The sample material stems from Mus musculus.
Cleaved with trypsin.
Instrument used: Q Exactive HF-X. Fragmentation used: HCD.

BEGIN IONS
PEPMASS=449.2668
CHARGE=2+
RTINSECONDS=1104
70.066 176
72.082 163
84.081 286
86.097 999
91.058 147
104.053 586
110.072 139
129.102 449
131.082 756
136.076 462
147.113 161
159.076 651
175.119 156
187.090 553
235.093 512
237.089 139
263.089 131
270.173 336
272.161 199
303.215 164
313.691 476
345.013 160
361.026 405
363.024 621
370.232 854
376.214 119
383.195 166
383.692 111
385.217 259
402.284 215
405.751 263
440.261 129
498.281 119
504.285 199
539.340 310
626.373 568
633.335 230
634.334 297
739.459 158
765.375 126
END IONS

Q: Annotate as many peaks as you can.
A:
72.082 → imm. V
84.081 → imm. K-17
86.097 → imm. L/I
110.072 → imm. H
129.102 → y1-18
131.082 → a2
147.113 → y1
159.076 → b2
270.173 → y4^2+
272.161 → b3
303.215 → y2
313.691 → y5^2+
370.232 → y6^2+
376.214 → b7^2+
402.284 → y3
405.751 → y7^2+
440.261 → precursor-18^2+
539.340 → y4
626.373 → y5
739.459 → y6

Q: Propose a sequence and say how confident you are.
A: SALSHVRK
Confidence: 0.99

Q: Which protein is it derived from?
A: Protein LSM12 (Lsm12, Q9D0R8), residues 157 to 164.

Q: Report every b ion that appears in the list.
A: b2, b3 and b7.

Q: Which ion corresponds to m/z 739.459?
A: That's y6 at m/z 739.459, in other words the last 6 residues (LSHVRK), charge 1+.